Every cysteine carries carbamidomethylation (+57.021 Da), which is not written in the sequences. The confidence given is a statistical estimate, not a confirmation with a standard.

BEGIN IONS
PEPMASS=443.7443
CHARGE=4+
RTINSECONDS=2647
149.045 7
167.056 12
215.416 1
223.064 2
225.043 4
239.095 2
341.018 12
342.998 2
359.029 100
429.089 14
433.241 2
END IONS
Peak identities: y4 433.241
Peptide: NIREDDKLLELGQTK, probability 60%
Neutral mass: 1770.948 Da

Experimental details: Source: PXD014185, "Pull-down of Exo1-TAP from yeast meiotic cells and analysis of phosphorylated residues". The sample originates from Saccharomyces cerevisiae. The sample: strain: VBD2070; material: meiotic cells; genotype: ndt80 deletion, Exo1-TAP, inducible CDC5; treatment: CDC5 induction; time: 8 h 15 min in meiosis (1 h 15 min after CDC5 induction); medium: sporulation medium; extract: Exo1-TAP pull-down, excised gel band. Digest: trypsin. Instrument = Q Exactive HF-X; fragmentation = HCD.